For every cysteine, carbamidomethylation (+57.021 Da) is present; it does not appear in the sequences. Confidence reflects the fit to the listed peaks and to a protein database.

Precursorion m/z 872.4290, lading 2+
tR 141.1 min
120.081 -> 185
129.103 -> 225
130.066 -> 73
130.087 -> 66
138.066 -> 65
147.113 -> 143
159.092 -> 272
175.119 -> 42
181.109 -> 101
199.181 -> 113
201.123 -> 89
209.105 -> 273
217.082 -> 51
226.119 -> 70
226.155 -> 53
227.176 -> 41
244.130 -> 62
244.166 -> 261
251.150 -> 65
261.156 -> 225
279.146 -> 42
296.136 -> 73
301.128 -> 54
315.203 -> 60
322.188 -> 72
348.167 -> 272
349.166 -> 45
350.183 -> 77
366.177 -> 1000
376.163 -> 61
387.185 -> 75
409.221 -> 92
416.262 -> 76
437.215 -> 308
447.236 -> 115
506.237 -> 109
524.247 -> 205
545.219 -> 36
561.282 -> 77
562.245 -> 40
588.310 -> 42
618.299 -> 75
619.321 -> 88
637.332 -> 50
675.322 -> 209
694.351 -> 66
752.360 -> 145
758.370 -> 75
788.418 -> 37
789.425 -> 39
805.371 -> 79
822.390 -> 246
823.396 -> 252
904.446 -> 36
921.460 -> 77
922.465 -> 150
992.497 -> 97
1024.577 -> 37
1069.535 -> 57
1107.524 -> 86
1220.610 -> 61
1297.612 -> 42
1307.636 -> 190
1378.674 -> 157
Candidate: DLHASLDAVFGGNWNK
P(correct): 0.99
Mods: none | Elemental formula: C78H114N22O24 | Intensity explained: 80% | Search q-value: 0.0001 | Observed mass: 1742.843 Da
Fragment assignments:
120.081 -> 185 <F immonium>
129.103 -> 225 <y1-18>
130.066 -> 73 <none>
130.087 -> 66 <y1-17>
138.066 -> 65 <none>
147.113 -> 143 <y1>
159.092 -> 272 <W immonium>
175.119 -> 42 <none>
181.109 -> 101 <HA-28 internal>
199.181 -> 113 <none>
201.123 -> 89 <a2>
209.105 -> 273 <HA internal>
217.082 -> 51 <none>
226.119 -> 70 <none>
226.155 -> 53 <none>
227.176 -> 41 <none>
244.130 -> 62 <y2-17>
244.166 -> 261 <none>
251.150 -> 65 <LH internal>
261.156 -> 225 <y2>
279.146 -> 42 <none>
296.136 -> 73 <HAS internal>
301.128 -> 54 <NW internal>
315.203 -> 60 <none>
322.188 -> 72 <LHA internal>
348.167 -> 272 <b3-18>
349.166 -> 45 <none>
350.183 -> 77 <none>
366.177 -> 1000 <b3>
376.163 -> 61 <FGGN internal>
387.185 -> 75 <none>
409.221 -> 92 <a4>
416.262 -> 76 <none>
437.215 -> 308 <b4>
447.236 -> 115 <y3>
506.237 -> 109 <b5-18>
524.247 -> 205 <b5>
545.219 -> 36 <none>
561.282 -> 77 <y4>
562.245 -> 40 <none>
588.310 -> 42 <none>
618.299 -> 75 <y5>
619.321 -> 88 <b6-18>
637.332 -> 50 <b6>
675.322 -> 209 <y6>
694.351 -> 66 <none>
752.360 -> 145 <b7>
758.370 -> 75 <y14^2>
788.418 -> 37 <none>
789.425 -> 39 <none>
805.371 -> 79 <none>
822.390 -> 246 <y7>
823.396 -> 252 <b8>
904.446 -> 36 <b9-18>
921.460 -> 77 <y8>
922.465 -> 150 <b9>
992.497 -> 97 <y9>
1024.577 -> 37 <none>
1069.535 -> 57 <b10>
1107.524 -> 86 <y10>
1220.610 -> 61 <y11>
1297.612 -> 42 <b13>
1307.636 -> 190 <y12>
1378.674 -> 157 <y13>

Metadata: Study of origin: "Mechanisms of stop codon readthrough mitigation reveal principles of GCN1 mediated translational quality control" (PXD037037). The study covers Caenorhabditis elegans and Homo sapiens. Worm lysates were used for GFP-Trap or UV-crosslinked biotinylated-probe mRNA pull-down. Bound proteins were digested on-bead with the iST kit (trypsin) and measured label-free on a Q Exactive HF. The protein sample was treated with trypsin for digestion. Measured on Q Exactive HF (HCD).